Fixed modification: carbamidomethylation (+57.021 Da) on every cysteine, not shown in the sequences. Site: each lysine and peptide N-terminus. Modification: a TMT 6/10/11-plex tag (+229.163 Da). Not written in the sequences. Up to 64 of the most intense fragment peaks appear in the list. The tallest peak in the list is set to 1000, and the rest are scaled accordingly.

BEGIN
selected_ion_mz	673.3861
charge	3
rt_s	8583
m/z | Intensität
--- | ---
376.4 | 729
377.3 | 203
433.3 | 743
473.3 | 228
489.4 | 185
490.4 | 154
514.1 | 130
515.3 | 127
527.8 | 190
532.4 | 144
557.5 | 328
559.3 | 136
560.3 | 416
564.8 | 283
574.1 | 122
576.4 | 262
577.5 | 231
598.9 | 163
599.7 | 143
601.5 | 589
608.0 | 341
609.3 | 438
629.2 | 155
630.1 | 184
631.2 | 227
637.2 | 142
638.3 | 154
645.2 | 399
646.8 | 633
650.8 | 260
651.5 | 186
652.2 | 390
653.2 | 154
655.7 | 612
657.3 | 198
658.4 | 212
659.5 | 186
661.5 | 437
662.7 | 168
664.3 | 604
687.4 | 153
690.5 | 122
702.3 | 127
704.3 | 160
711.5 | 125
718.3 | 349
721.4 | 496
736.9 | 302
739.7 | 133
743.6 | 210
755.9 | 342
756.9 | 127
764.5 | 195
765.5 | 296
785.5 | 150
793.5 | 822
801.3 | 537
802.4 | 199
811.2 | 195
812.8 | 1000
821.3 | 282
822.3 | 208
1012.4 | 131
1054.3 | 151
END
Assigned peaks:
y1	376.4
y2	433.3
y4	661.5
y5	718.3
y8(2+)	532.4
y10(2+)	609.3
b3	557.5
b8(2+)	527.8
b9(2+)	601.5
b12(2+)	736.9
b13(2+)	793.5
y1 iso1	377.3
Call: TLLPM[Oxidation]PGVM[Oxidation]VGDIGK - 0.99
Monoisotopic mass: 2017.1358 Da | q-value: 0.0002 | From protein: Peroxisomal acyl-coenzyme A oxidase 3 (ACOX3, O15254) | Protein's organism: Homo sapiens | Precursor neutral mass: 2017.136 Da

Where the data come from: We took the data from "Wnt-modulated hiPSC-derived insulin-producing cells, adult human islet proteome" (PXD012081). Sample source (organism): Homo sapiens. Sample details: run type: fraction series; material: hiPSC-derived pancreatic endocrine cells and adult pancreatic islets (mixed in TMT pool); extract: basic pH reversed-phase peptide fraction. Digested with trypsin. The spectra come from Orbitrap Fusion, and fragmentation was by CID. MS2 resolution: low (0.5 m/z tolerance).